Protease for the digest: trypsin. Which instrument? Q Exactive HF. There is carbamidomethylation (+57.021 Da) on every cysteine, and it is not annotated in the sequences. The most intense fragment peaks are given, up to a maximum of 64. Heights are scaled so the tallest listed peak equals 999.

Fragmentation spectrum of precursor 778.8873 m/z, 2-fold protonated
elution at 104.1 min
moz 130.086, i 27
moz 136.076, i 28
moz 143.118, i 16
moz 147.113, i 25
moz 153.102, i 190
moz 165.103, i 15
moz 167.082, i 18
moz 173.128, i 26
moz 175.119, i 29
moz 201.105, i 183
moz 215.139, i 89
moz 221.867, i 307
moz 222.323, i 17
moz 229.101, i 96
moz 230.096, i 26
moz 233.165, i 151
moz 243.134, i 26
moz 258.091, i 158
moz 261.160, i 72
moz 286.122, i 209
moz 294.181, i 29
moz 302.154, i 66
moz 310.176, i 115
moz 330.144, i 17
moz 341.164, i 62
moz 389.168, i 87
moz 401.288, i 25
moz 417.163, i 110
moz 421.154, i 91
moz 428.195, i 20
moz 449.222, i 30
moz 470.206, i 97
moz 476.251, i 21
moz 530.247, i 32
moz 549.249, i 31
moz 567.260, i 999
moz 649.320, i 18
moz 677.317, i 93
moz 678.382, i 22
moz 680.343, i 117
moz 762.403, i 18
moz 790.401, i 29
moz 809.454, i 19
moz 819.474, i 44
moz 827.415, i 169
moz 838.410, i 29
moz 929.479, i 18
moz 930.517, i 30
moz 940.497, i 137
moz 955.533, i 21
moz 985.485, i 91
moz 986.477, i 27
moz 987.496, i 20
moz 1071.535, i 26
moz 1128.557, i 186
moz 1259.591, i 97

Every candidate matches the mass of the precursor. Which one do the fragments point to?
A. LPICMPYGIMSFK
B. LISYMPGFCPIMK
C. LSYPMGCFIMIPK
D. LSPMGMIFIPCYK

Option D. Count of matched b and y ions: 2 for A, 1 for B, 1 for C and 10 for D.

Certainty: 99%
Assigned peaks: 147.113 -> y1, 310.176 -> y2, 470.206 -> y3, 567.260 -> y4, 680.343 -> y5, 827.415 -> y6, 940.497 -> y7, 1071.535 -> y8, 1128.557 -> y9, 1259.591 -> y10, 130.086 -> y1-NH3, 549.249 -> y4-H2O, 173.128 -> a2, 201.105 -> PM-CO internal, 229.101 -> PM internal, 230.096 -> PC-CO internal, 233.165 -> IF-CO internal, 258.091 -> PC internal, 261.160 -> IF internal, 286.122 -> PMG internal, 302.154 -> GMI internal, 417.163 -> PMGM internal, 421.154 -> PCY internal, 449.222 -> GMIF internal, 530.247 -> PMGMI internal, 677.317 -> PMGMIF internal, 136.076 -> imm Y